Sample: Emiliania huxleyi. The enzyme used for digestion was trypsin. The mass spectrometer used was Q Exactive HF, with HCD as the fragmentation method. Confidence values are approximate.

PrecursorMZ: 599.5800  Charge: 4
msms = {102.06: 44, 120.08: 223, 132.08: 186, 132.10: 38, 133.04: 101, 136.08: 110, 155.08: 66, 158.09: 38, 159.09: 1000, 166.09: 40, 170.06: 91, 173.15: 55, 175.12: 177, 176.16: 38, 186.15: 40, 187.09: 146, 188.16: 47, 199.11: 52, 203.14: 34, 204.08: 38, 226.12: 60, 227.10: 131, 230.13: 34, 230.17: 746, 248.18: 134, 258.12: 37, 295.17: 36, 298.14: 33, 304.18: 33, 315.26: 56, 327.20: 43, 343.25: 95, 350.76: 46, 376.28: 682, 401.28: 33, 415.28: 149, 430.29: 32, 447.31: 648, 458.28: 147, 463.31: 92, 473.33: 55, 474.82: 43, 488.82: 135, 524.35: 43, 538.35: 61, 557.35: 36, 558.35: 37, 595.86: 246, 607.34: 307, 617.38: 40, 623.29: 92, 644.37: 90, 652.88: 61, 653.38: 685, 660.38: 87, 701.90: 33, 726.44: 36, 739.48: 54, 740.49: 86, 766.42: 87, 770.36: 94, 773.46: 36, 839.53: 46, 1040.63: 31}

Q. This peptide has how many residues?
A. Length: 14 residues.

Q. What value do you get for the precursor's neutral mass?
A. First m/z − 1.00728, then × 4: 2394.291 Da.

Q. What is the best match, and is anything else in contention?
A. [TMT6plex]-IK[TMT6plex]EFVDDPEAWC[Carbamidomethyl]AK[TMT6plex]
Estimated confidence: confident

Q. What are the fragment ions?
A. {"102.06": "imm. E", "120.08": "imm. F", "133.04": "imm. C(cam)", "159.09": "imm. W", "199.11": "int. PE-28", "227.10": "int. PE", "230.13": "int. AW-28", "230.17": "intact tag", "258.12": "int. AW", "298.14": "int. PEA", "304.18": "y3(2+)", "315.26": "a1", "343.25": "b1", "350.76": "b2(2+)", "376.28": "y1", "415.28": "b3(2+)", "430.29": "y2-17", "447.31": "y2", "488.82": "b4(2+)", "538.35": "b5(2+)", "595.86": "b6(2+)", "607.34": "y3", "644.37": "b7-18(2+)", "653.38": "b7(2+)", "701.90": "b8(2+)", "766.42": "b9(2+)"}